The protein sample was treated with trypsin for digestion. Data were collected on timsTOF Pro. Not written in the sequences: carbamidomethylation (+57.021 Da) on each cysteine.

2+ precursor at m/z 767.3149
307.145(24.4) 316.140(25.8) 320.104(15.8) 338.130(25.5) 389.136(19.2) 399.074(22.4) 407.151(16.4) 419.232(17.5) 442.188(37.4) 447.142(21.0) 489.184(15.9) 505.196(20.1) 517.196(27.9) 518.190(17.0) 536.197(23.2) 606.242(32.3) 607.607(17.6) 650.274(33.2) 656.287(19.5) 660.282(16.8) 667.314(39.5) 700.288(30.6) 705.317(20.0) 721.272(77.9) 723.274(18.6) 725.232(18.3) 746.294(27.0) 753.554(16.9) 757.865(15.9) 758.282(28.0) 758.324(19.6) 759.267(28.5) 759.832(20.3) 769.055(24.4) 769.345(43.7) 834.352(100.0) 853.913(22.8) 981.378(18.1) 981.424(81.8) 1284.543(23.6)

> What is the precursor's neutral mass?
The neutral mass is 1532.615 Da, from (m/z − 1.00728) × 2.

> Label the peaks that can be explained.
834.352 -> y7, 981.424 -> y8, 721.272 -> y6, 606.242 -> y5, 700.288 -> b6, 338.130 -> b3, 536.197 -> b5-NH3, 505.196 -> y4, 758.324 -> precursor-H2O++, 407.151 -> b4-H2O

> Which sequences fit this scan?
1. SYSSQFLDTYDAH (prob. 0.99)

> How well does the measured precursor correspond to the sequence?
From the calculated m/z, 767.3283, an error of -17.4 ppm follows.

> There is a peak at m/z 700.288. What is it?
The identity of the m/z 700.288 peak is b6: the first 6 residues (SYSSQF), charge 1+.

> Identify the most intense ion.
The peak at m/z 834.352 comes from y7, that is, the last 7 residues (LDTYDAH), charge 1+.

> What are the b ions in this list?
b3 and b6.